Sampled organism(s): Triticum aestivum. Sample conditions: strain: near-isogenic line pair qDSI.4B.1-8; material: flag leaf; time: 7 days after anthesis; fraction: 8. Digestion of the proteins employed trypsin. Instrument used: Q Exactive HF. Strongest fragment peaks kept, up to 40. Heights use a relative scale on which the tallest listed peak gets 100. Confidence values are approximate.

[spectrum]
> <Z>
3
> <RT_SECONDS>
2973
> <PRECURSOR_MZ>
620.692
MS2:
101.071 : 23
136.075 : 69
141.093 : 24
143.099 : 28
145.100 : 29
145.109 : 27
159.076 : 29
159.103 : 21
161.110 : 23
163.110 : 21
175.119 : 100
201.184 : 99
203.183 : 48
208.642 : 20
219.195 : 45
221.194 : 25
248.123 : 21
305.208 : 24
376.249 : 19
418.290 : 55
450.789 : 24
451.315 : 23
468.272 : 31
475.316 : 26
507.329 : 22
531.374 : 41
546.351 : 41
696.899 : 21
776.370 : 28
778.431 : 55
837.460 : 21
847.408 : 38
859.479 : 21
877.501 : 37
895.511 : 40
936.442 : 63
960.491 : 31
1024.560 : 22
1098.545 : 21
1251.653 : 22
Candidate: (itraq8)-YK(itraq8)IAYQFYR (prob. 0.99)
Modifications: an iTRAQ 8-plex tag on the N-terminus and an iTRAQ 8-plex tag on K2
Backbone bonds with an ion: 5 of 8
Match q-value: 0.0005
Peak assignments: 101.071 = immonium Q | 136.075 = immonium Y | 175.119 = y1 | 450.789 = b2(2+) | 468.272 = b1 | 507.329 = b3(2+) | 696.899 = y8(2+) | 776.370 = y5 | 847.408 = y6 | 960.491 = y7